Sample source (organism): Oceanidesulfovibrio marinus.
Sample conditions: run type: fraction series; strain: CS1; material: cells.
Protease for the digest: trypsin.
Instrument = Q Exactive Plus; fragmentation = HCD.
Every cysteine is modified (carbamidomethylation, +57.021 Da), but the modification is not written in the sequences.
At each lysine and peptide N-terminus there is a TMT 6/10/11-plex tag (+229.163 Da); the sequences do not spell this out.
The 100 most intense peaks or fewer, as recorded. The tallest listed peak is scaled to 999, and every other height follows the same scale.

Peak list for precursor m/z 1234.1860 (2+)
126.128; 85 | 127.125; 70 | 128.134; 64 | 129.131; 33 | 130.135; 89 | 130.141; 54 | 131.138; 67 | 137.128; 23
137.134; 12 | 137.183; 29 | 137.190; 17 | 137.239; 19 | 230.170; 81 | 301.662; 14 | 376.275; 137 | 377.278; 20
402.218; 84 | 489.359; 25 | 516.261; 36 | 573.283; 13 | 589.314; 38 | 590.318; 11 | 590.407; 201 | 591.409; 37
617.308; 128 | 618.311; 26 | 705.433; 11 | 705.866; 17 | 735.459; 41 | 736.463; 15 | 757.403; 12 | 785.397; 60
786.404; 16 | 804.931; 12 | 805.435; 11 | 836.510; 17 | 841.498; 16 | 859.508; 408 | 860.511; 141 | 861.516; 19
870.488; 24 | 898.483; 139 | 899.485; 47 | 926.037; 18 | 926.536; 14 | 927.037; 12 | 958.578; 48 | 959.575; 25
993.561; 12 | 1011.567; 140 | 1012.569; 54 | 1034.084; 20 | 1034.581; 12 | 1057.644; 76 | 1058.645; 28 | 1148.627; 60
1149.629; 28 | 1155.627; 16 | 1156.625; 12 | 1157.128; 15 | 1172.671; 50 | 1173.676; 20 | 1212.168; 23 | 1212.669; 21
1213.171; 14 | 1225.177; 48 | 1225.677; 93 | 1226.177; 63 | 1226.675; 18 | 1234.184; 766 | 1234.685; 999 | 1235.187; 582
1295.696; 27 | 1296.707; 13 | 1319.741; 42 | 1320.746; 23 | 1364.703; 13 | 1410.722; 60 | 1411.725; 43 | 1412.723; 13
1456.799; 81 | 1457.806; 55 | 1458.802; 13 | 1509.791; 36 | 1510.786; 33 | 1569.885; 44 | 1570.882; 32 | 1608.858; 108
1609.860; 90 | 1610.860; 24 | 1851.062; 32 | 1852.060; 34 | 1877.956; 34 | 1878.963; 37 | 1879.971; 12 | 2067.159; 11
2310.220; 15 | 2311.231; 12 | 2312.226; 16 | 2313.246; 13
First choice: GDNTPAIIHFDVVPGDTLK
Probability correct: 99%
Competing matches: none
Modified residues: only the fixed ones
Share of listed intensity explained: 94%
Backbone bonds with an ion: 15 of 18
Protein: Fumarate hydratase (DQK91_19500, A0A6M4XCU9)
Protein's organism: Oceanidesulfovibrio marinus
Residues whose order the peaks leave open: G1-D2, P5-A6, P14-G15
Identified fragments:
ion	m/z
tag reporter	126.128
tag reporter	127.125
tag reporter	128.134
tag reporter	129.131
tag reporter	130.135
tag reporter	130.141
tag reporter	131.138
cleaved tag	230.170
y1	376.275
y1 M+1	377.278
b2	402.218
y2	489.359
b3	516.261
a4	589.314
a4 M+1	590.318
y3	590.407
y3 M+1	591.409
b4	617.308
b4 M+1	618.311
y4	705.433
b11++	705.866
a6	757.403
b6	785.397
b6 M+1	786.404
b13++	804.931
b13++ M+1	805.435
y6-H2O	841.498
y6	859.508
y6 M+1	860.511
y6 M+2	861.516
a7	870.488
b7	898.483
b7 M+1	899.485
y15++	926.037
y15++ M+1	926.536
y15++ M+2	927.037
y7	958.578
y7 M+1	959.575
b8-H2O	993.561
b8	1011.567
b8 M+1	1012.569
y8	1057.644
y8 M+1	1058.645
b9	1148.627
b9 M+1	1149.629
y9	1172.671
y9 M+1	1173.676
prec-H2O++	1225.177
prec-NH3++	1225.677
prec-NH3++ M+1	1226.177
prec-NH3++ M+2	1226.675
prec++	1234.184
prec++ M+1	1234.685
prec++ M+2	1235.187
b10	1295.696
b10 M+1	1296.707
y10	1319.741
y10 M+1	1320.746
b11	1410.722
b11 M+1	1411.725
b11 M+2	1412.723
y11	1456.799
y11 M+1	1457.806
y11 M+2	1458.802
b12	1509.791
b12 M+1	1510.786
y12	1569.885
y12 M+1	1570.882
b13	1608.858
b13 M+1	1609.860
b13 M+2	1610.860
y15	1851.062
y15 M+1	1852.060
b16	1877.956
b16 M+1	1878.963
b16 M+2	1879.971